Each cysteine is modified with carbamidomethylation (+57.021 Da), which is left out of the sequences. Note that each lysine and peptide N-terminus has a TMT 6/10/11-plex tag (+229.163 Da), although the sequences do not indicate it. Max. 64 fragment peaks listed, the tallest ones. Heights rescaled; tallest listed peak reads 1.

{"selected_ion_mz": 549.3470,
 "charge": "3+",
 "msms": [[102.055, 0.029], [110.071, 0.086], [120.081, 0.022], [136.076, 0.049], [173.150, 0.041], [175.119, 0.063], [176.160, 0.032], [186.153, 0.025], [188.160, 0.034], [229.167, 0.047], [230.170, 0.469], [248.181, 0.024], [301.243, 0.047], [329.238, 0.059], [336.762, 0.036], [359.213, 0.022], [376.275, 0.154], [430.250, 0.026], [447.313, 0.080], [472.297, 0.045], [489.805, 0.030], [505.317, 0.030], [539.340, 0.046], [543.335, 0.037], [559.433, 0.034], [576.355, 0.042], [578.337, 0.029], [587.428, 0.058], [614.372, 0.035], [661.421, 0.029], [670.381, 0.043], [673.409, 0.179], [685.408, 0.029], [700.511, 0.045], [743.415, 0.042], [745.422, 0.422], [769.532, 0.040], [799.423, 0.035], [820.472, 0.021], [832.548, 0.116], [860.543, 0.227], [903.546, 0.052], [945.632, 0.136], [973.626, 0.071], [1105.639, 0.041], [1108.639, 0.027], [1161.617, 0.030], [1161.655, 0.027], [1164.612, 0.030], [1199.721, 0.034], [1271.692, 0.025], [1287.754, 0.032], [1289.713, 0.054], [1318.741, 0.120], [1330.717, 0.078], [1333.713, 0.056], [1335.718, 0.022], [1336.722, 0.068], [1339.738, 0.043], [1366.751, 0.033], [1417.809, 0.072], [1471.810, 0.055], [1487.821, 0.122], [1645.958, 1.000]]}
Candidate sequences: {"KICLPEAK": "confident"}
Elemental formula: C66[13C]12H135N14[15N]3O18S
Theoretical neutral mass: 1645.0205 Da
Precursor error: -0.8 ppm
Matched intensity: 32%
Bonds covered: 7 of 7
Protein match: Transmembrane protease serine 11B (TMPRSS11B, Q86T26)
Position in protein: 288-295
Peak identities: 376.28 (y1+), 447.31 (y2+), 576.36 (y3+), 673.41 (y4+), 587.43 (b1+), 700.51 (b2+), 860.54 (b3+), 973.63 (b4+), 1199.72 (b6+), 559.43 (a1+), 832.55 (a3+), 945.63 (a4+), 102.06 (imm(E)), 230.17 (whole tag)

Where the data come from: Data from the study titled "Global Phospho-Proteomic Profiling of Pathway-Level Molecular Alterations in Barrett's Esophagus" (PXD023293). Sample: Homo sapiens. The sample: material: esophageal biopsy; multiplexed: Barrett's esophagus, paired adjacent normal and non-Barrett's control biopsies. The protein sample was treated with trypsin for digestion. Spectra were acquired on Q Exactive HF-X. Multiply charged fragments may be listed at their singly charged m/z, since the data were charge-deconvoluted.